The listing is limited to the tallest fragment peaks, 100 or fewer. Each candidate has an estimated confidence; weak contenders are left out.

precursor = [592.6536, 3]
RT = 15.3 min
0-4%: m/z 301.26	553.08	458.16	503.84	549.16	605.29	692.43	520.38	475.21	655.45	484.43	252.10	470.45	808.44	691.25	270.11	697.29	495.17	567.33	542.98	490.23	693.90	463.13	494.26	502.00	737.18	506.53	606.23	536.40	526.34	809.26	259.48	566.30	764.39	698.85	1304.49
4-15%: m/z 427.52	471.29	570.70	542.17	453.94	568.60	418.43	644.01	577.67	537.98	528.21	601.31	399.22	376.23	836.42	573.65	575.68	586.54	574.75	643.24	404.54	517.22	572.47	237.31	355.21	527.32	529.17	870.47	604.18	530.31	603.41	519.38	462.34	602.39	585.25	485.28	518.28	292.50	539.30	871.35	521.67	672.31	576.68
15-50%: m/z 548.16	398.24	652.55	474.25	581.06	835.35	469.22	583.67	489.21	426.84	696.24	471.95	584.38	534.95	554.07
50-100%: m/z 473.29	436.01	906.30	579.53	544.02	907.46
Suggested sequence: (+229.16)-QNS(+79.97)PVAPTAQPK(+229.16), 99%
Molecular formula: C69[13C]8H129N18[15N]2O25P
Calculated monoisotopic mass: 1774.9384 Da
Precursor error: +0.3 ppm
Matched intensity: 54%
Bond coverage: 7 of 11
Precursor neutral mass: 1774.939 Da
Explained peaks:
473.29  y2
436.01  y6^2
906.30  b6
579.53  b9-18^2
544.02  b8-18^2
907.46  b6 M+1
652.55  b10^2
474.25  y2 M+1
835.35  b5
426.84  y6-18^2
584.38  y3-17
471.29  y7^2
453.94  b6^2
418.43  b5^2
601.31  y3
376.23  y1
836.42  b5 M+1
586.54  precursor-18^3
870.47  y6
585.25  y3-17 M+1
539.30  b9-98^2
672.31  y4
503.84  b8-98^2
808.44  b6-98
1304.49  y10

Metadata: The sample analysed here came from Homo sapiens. Sample conditions: strain: HEK293T; material: cells; extract: phosphopeptide enrichment (Fe-NTA); fraction: 5. The peptides come from proteins digested with trypsin. The measurements used Orbitrap Fusion Lumos as the mass spectrometer and CID for fragmentation. Fragment m/z values are accurate only to about 0.5.